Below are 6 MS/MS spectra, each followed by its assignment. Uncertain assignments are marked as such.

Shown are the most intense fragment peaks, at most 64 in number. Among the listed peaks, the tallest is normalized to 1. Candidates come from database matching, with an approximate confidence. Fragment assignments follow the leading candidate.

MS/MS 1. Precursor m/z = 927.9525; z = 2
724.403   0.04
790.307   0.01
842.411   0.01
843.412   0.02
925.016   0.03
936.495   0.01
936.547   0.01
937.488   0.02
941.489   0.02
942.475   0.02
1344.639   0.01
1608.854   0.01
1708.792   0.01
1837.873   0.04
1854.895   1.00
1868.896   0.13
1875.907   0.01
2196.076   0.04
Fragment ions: y7 = 724.403, y9 +LV = 936.547, b7 = 790.307, b16 = 1708.792, parent = 1854.895
Leading candidate: SC(cam)AVENEELVQHLGAAK 90%
PTMs: carbamidomethylation on C2
Precursor mass error: -2.0 ppm
Cleavages seen: 4 of 16

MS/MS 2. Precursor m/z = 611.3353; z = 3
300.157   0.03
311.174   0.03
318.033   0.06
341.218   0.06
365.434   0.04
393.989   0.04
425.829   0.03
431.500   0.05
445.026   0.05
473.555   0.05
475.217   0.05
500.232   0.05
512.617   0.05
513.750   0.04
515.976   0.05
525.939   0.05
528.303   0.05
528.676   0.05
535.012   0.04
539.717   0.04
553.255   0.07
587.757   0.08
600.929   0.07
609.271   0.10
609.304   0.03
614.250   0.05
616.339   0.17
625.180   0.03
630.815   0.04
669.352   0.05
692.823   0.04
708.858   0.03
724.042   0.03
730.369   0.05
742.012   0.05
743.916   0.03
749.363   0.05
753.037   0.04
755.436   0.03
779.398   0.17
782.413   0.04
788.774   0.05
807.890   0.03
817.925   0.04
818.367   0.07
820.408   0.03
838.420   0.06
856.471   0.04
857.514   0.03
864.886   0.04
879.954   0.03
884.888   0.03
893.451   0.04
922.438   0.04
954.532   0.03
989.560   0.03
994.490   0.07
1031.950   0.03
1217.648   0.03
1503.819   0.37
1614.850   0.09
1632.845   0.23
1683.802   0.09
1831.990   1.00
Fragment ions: y5 = 616.339, y6 +Y = 779.398, y13 = 1503.819, y14 +E = 1632.845, b9 = 954.532, y5-NH3²⁺ = 300.157, y14-H2O = 1614.850, b3-H2O = 311.174, parent = 1831.990
Leading candidate: AKEPTKLADVYQAELR 90%
PTMs: none
Precursor mass error: +0.1 ppm
Cleavages seen: 5 of 15

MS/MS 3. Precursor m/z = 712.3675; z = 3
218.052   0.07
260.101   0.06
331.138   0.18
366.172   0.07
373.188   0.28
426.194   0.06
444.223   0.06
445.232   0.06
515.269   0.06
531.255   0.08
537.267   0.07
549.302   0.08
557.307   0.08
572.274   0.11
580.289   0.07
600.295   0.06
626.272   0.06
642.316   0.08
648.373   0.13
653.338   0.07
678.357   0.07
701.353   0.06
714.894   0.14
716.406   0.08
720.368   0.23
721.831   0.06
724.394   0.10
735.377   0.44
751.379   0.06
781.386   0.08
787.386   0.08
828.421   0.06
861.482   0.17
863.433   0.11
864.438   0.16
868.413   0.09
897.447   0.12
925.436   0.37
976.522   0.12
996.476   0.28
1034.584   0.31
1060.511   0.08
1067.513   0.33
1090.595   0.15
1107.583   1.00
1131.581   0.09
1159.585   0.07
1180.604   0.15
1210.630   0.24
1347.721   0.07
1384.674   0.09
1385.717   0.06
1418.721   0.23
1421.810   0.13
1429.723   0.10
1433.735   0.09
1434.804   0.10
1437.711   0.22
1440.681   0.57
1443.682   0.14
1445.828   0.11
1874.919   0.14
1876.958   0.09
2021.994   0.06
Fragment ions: y5 = 678.357, y6 +G = 735.377, y7 +Q = 863.433, y8 +L = 976.522, y17 = 1874.919, y18 +F = 2021.994, b7 = 787.386, b10 +SSV = 1060.511, b11 +V = 1159.585, b11²⁺ = 580.289, b14-H2O²⁺ = 720.368, a11 = 1131.581
Leading candidate: IFTSNSHSSVVLQGFDQLR 90%
PTMs: none
Precursor mass error: -0.0 ppm
Cleavages seen: 8 of 18

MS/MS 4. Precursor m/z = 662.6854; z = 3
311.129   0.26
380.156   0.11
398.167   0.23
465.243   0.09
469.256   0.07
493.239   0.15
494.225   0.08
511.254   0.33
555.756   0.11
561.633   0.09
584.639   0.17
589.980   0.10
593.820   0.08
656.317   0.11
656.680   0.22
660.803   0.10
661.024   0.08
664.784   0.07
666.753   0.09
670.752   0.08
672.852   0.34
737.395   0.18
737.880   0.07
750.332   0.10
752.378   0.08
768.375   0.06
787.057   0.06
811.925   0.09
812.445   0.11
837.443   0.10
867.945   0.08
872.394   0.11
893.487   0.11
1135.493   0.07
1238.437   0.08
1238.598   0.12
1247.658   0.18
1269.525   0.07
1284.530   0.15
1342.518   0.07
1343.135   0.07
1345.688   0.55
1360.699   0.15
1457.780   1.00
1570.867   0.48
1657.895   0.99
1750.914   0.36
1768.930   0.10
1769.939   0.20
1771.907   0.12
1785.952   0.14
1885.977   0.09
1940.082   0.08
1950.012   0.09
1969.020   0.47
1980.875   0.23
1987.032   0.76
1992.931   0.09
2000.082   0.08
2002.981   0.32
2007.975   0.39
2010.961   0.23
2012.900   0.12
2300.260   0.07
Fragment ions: y10²⁺ = 593.820, y12²⁺ +SA = 672.852, y13 +I = 1457.780, y14 +L = 1570.867, y15 +S = 1657.895, y16 +Q = 1785.952, y16²⁺ = 893.487, y8-NH3²⁺ = 493.239, y16-NH3 = 1768.930, b4-H2O = 398.167, b5-H2O = 511.254, parent-H2O³⁺ = 656.680, y16-NH3 iso1 = 1769.939
Leading candidate: EAQSLISAAIEPDKKEEK 90%
PTMs: none
Precursor mass error: +1.3 ppm
Cleavages seen: 6 of 17

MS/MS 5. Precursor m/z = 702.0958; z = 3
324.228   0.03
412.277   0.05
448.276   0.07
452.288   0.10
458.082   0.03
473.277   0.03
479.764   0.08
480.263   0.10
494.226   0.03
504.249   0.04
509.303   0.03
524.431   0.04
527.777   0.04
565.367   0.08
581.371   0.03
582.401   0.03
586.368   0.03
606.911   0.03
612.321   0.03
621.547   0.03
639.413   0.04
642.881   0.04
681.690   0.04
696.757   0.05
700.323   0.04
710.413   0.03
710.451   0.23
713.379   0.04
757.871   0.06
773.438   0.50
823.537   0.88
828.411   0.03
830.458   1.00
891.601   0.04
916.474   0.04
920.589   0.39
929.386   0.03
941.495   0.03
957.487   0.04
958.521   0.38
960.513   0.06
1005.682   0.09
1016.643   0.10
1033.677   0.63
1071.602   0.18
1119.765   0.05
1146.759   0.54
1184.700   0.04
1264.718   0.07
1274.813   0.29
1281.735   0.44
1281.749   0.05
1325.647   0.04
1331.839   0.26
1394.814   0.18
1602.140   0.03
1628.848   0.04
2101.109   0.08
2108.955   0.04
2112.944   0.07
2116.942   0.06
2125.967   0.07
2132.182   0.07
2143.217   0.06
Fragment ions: y4 = 448.276, y7 +PDI = 773.438, y8 +G = 830.458, y9 +Q = 958.521, y9²⁺ = 479.764, y10 +L = 1071.602, y11 +L = 1184.700, y12 +P = 1281.735, y13 +L = 1394.814, b6 = 710.451, b7 +L = 823.537, b7²⁺ = 412.277, b8 +P = 920.589, b9 +L = 1033.677, b10 +L = 1146.759, b11 +Q = 1274.813, b12 +G = 1331.839, y9-NH3 = 941.495, y12-NH3 = 1264.718, b8-NH3²⁺ = 452.288, b9-NH3 = 1016.643, b10-NH3²⁺ = 565.367, a9 = 1005.682, int(LLP) = 324.228, y9²⁺ iso1 = 480.263
Leading candidate: KLNQLLLPLLQGPDITLSK 90%
PTMs: none
Precursor mass error: -0.5 ppm
Cleavages seen: 8 of 18

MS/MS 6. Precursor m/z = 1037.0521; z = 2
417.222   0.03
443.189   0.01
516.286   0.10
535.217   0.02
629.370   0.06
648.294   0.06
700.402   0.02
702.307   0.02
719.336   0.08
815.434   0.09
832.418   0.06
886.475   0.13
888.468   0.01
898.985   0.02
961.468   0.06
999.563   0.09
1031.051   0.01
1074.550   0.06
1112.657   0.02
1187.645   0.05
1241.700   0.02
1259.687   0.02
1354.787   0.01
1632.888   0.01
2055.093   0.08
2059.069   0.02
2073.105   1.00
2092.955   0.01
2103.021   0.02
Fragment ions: y8 = 886.475, y9 +I = 999.563, b9 = 961.468, b10 +I = 1074.550, b11 +I = 1187.645, b13²⁺ +VL = 700.402, parent = 2073.105
Leading candidate: KAQTAQDFAIIVLEDGTPR 60%

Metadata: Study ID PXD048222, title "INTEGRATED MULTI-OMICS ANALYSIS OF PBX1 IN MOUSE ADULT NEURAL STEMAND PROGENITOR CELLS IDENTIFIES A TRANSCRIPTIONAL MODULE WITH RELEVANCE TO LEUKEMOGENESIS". Species sampled: Mus musculus. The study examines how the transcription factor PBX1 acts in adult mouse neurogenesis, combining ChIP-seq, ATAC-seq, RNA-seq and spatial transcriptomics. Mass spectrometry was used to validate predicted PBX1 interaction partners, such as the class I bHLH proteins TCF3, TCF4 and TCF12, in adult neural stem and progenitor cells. Proteins lysed in SDS/urea, reduced with TCEP, alkylated with iodoacetamide, digested on S-Trap micro columns with trypsin/Lys-C, desalted on C18 SPE; LC-MS/MS on timsTOF Pro 2; replicate 1 in one batch, replicates 2-3 in a second batch. Digestion was done with trypsin. The mass spectrometer used for acquisition was timsTOF Pro 2. Fragments with a clear isotope pattern were recalculated as singly charged ions.